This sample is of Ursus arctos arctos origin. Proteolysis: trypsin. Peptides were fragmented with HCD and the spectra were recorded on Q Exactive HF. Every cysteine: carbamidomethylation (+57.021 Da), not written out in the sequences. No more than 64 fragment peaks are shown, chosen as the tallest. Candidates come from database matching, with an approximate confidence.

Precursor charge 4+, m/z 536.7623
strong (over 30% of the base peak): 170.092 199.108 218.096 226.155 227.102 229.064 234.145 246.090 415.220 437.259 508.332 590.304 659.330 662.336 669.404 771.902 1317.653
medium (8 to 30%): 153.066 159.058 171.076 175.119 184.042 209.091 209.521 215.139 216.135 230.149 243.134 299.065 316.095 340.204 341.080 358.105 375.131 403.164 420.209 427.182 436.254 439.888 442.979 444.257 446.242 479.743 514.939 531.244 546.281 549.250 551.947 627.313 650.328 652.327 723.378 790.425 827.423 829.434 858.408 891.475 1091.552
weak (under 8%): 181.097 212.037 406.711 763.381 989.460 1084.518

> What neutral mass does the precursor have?
In daltons, 2143.020, from (m/z − 1.00728) × 4.

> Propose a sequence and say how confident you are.
DMEPEPKPEAETKLEGESK 0.90

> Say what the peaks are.
- 216.135: y(2)-H2O
- 229.064: b(2)-H2O
- 234.145: y(2)
- 358.105: b(3)-H2O
- 420.209: y(4)
- 427.182: int PEAE
- 439.888: y(12)+++
- 442.979: y(16)++++
- 446.242: y(8)++
- 514.939: y(14)+++
- 531.244: y(5)-H2O
- 546.281: y(10)++
- 549.250: y(5)
- 590.304: y(16)+++
- 650.328: y(12)-H2O++
- 652.327: int PKPEAE
- 659.330: y(12)++
- 662.336: y(6)
- 723.378: y(13)++
- 771.902: y(14)++
- 790.425: y(7)
- 827.423: y(15)-H2O++
- 891.475: y(8)
- 1091.552: y(10)
- 1317.653: y(12)